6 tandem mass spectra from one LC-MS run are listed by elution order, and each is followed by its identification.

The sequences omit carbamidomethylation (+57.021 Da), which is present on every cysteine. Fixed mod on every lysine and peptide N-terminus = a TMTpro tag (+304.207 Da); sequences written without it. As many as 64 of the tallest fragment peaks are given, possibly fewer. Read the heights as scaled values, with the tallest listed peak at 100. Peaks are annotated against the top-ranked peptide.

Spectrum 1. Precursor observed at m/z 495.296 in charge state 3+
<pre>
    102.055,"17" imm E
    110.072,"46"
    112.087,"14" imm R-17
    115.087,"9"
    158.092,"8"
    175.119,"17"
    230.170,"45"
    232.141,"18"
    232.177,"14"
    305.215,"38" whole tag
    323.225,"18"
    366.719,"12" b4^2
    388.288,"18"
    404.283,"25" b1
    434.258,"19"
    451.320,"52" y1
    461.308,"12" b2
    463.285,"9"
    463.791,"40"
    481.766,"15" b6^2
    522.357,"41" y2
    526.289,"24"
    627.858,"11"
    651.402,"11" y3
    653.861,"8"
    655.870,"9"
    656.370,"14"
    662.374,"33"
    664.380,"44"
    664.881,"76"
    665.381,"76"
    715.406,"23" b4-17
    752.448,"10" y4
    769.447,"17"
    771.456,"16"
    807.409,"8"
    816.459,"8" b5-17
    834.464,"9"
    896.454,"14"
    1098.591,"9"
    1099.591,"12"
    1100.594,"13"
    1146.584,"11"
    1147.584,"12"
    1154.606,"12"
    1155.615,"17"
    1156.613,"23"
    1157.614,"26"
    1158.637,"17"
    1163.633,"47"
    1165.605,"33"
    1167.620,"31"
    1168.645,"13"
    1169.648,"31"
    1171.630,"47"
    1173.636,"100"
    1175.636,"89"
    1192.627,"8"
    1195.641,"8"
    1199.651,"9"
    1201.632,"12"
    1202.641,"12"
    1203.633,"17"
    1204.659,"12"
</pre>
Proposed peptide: VGRDTEAK
Match probability: 0.90

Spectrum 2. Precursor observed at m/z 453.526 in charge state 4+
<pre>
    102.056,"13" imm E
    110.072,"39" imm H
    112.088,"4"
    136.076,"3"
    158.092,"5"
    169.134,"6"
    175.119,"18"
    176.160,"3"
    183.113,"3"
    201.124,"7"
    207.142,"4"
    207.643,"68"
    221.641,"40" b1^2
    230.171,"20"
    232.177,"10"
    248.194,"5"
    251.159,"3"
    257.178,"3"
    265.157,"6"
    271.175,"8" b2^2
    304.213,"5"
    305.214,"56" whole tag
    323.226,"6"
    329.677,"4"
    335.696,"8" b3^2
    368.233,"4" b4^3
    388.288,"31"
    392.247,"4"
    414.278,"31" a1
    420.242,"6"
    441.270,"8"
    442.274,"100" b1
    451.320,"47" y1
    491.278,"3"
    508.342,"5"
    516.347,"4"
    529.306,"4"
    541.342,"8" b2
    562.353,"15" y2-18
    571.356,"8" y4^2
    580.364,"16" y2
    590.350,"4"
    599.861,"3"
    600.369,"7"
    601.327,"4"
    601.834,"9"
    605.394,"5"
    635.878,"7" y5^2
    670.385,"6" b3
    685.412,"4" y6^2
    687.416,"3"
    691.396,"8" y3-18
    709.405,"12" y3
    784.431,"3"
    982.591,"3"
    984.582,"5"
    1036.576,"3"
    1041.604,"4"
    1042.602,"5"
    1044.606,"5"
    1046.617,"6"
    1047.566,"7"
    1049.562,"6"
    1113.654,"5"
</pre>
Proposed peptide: HVEKEEK
Match probability: 0.99

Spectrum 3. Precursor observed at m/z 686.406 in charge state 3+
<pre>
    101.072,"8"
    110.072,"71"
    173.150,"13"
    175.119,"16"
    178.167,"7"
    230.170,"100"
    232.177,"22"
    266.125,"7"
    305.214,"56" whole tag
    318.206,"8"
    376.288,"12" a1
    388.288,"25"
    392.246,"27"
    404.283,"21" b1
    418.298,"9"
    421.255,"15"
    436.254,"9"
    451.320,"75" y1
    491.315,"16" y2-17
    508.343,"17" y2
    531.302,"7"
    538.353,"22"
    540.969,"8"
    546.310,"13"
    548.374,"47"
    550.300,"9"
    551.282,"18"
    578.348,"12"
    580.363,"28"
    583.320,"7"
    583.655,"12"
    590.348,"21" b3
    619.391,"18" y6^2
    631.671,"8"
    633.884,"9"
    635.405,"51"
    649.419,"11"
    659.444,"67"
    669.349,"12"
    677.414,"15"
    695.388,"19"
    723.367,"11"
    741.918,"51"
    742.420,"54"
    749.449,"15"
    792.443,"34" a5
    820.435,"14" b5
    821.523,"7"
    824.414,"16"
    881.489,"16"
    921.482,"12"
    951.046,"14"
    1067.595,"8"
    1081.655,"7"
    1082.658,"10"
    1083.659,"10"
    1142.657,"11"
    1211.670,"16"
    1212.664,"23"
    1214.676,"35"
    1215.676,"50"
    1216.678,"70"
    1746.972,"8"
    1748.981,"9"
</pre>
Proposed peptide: VADTEPKAEGK
Match probability: 0.90

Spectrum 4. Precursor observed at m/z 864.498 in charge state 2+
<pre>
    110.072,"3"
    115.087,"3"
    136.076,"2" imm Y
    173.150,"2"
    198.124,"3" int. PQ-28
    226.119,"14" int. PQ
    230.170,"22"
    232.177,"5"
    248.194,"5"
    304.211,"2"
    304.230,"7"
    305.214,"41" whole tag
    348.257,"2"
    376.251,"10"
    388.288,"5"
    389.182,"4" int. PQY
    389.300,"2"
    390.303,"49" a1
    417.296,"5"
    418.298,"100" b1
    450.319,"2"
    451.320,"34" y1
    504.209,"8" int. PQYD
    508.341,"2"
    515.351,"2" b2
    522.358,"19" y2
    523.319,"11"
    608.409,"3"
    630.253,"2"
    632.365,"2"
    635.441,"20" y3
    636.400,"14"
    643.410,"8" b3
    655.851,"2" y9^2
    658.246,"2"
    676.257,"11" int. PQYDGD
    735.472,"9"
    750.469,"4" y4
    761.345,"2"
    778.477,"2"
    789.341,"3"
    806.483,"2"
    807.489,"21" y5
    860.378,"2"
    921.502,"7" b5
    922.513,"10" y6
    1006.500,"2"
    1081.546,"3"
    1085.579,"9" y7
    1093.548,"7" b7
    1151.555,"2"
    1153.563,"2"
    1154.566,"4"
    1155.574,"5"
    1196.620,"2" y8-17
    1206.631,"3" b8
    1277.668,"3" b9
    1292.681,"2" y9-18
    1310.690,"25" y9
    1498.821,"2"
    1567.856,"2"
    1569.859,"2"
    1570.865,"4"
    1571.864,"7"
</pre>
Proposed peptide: LPQYDGDLAK
Match probability: 0.99

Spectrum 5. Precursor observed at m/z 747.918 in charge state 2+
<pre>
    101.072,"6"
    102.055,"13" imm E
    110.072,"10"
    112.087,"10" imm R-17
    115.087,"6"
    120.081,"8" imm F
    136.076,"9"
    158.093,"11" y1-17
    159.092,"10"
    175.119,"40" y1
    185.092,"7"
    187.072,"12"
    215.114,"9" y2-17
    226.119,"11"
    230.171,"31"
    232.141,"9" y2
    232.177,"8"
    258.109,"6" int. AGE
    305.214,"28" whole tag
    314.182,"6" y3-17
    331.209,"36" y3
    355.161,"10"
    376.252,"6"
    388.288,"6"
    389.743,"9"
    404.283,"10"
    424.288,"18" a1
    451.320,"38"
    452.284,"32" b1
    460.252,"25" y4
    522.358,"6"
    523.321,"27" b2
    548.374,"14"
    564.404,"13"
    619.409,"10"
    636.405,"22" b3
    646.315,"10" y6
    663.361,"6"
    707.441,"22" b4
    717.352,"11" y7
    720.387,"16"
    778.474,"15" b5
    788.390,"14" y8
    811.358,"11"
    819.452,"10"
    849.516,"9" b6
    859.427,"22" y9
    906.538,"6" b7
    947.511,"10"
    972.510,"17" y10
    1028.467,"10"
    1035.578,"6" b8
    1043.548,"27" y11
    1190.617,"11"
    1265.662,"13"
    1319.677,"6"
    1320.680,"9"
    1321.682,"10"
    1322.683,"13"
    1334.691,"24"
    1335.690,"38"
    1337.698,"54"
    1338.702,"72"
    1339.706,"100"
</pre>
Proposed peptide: FALAAAGEEVGR
Match probability: 0.99

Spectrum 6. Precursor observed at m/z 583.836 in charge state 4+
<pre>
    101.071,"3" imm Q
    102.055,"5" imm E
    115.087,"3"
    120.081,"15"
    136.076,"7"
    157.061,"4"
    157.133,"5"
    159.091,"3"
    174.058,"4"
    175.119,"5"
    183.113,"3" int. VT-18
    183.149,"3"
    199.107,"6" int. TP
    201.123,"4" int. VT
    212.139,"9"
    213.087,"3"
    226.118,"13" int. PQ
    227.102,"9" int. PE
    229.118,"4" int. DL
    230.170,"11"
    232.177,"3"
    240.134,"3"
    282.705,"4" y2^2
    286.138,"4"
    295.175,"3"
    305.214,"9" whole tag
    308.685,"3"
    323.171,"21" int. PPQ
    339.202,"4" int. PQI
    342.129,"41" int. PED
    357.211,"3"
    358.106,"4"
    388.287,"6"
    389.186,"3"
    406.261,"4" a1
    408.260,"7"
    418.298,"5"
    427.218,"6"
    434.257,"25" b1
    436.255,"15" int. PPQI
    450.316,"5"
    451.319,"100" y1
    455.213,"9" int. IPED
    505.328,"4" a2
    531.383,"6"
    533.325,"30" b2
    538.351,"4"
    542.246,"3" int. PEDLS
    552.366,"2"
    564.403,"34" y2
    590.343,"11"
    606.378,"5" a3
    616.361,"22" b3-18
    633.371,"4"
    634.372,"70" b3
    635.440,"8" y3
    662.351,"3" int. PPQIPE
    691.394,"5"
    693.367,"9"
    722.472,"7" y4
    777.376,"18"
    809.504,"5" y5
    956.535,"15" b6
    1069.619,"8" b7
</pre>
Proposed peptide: EVTPPQIPEDLSSAIK
Match probability: 0.99

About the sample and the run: The sample originates from Arabidopsis thaliana. Recorded for this sample: material: seedlings; medium: MS solid medium. Protease: trypsin. Measured on Q Exactive HF (HCD).